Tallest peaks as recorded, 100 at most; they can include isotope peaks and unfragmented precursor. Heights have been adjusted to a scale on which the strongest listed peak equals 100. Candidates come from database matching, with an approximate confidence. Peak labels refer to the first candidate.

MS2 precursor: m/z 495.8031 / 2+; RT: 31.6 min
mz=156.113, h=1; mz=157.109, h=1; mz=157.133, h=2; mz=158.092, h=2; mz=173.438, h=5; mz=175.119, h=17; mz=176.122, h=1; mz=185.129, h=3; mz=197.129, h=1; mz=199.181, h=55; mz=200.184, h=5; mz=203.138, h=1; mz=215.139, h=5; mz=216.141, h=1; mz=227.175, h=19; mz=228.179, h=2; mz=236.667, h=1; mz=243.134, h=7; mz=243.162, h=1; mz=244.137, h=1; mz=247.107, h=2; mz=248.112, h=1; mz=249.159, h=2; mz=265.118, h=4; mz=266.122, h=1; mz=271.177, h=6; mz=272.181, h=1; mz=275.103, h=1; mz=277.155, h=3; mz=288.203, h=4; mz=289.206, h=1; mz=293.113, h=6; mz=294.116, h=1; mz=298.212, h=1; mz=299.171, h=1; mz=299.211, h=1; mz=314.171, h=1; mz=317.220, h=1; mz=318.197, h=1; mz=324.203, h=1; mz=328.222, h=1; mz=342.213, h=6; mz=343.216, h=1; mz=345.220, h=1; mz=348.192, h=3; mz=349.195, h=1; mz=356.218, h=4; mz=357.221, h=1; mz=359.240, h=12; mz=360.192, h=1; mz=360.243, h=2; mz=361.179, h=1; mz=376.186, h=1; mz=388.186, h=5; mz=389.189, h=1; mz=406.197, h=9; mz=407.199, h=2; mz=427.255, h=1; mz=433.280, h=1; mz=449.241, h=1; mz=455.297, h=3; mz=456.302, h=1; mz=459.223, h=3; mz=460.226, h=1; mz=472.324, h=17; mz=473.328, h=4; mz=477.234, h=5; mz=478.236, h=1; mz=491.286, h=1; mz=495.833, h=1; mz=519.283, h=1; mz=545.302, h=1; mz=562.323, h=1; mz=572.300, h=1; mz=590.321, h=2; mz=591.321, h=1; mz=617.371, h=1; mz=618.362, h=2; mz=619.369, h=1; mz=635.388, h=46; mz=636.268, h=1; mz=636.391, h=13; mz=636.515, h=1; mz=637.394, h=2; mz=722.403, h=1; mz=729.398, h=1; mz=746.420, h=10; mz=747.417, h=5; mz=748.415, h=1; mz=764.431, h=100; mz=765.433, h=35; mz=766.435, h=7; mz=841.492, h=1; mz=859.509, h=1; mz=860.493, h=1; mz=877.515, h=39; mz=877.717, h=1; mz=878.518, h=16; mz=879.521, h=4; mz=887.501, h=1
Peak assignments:
764.431: y6
199.181: a2
635.388: y5
877.515: y7
765.433: y6 M+1
227.175: b2
472.324: y4
175.119: y1
878.518: y7 M+1
636.391: y5 M+1
359.240: y3
746.420: y6-H2O
406.197: internal LEY
766.435: y6 M+2
243.134: internal LE
342.213: y3-NH3
293.113: internal EY
271.177: y2-NH3
200.184: a2 M+1
215.139: internal LE-CO
388.186: internal LEY-H2O
477.234: internal EYLA
747.417: y6-H2O M+1
288.203: y2
879.521: y7 M+2
473.328: y4 M+1
265.118: internal EY-CO
356.218: b3
348.192: internal YLA
185.129: internal LA
455.297: y4-NH3
277.155: internal YL
637.394: y5 M+2
228.179: b2 M+1
360.243: y3 M+1
158.092: y1-NH3
157.133: internal LA-CO
249.159: internal YL-CO
618.362: y5-NH3
407.199: internal LEY M+1
748.415: y6-H2O M+2
478.236: internal EYLA M+1
491.286: a4
859.509: y7-H2O
519.283: b4
389.189: internal LEY-H2O M+1
176.122: y1 M+1
860.493: y7-NH3
298.212: internal LAI
343.216: y3-NH3 M+1
294.116: internal EY M+1
244.137: internal LE M+1
275.103: internal EY-H2O
328.222: a3
349.195: internal YLA M+1
619.369: y5-NH3 M+1
289.206: y2 M+1
272.181: y2-NH3 M+1
357.221: b3 M+1
266.122: internal EY-CO M+1
236.667: y4(2+)
456.302: y4-NH3 M+1
216.141: internal LE-CO M+1
318.197: y5(2+)
157.109: y1-H2O
Best candidate: ILEYLAIR [99%]
Molecular formula: C47H79N11O12 | Theoretical neutral mass: 989.5910 Da | Precursor mass error: +0.7 ppm | Intensity explained: 95% | Cleavages seen: 7 of 7 | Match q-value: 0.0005 | Protein match: Lon protease (lon, Q180E4) | Location: 340-347 | Species: Clostridioides difficile | Measured neutral mass: 989.592 Da | Residues the ladder does not order: none

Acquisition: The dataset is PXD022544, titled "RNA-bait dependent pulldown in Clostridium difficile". Species of origin: Clostridioides difficile 630. Experimental condition: strain: 630; material: cell lysate; extract: RNA-bait pull-down eluate (streptavidin beads). Enzyme: trypsin. Spectra were recorded on Orbitrap Fusion using HCD fragmentation.